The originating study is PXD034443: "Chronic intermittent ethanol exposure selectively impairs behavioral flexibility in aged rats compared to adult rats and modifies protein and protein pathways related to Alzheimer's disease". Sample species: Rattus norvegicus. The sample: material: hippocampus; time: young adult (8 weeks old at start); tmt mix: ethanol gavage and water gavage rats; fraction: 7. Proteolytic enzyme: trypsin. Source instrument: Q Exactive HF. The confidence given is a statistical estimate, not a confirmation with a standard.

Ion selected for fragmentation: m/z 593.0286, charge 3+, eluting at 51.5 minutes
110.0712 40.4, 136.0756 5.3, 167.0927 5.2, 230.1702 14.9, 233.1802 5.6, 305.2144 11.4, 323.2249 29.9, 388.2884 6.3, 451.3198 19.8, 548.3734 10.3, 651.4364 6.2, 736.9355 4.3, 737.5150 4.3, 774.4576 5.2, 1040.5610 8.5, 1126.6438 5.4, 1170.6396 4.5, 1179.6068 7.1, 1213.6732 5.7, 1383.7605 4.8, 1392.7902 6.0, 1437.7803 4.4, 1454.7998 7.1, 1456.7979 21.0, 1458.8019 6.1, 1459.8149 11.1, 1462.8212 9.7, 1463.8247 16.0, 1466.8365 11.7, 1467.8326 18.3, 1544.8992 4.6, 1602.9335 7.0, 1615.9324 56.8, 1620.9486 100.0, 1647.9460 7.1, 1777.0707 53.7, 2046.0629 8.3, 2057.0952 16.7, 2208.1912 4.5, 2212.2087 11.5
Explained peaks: 305.2144 is whole tag, 451.3198 is y1, 651.4364 is y3, 737.5150 is b1, 1040.5610 is y6, 1126.6438 is b4, 1213.6732 is b5, 1777.0707 is precursor
Candidate: (tmtpro)-K(tmtpro)MEESLK(tmtpro) (0.90)
Molecular formula: C60[13C]21H140N12[15N]6O22S
Calculated mass: 1776.0637 Da
Precursor error: +0.2 ppm
Explained intensity: 20%
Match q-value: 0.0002
Neutral mass: 1776.064 Da
Residues the ladder does not order: M2-E4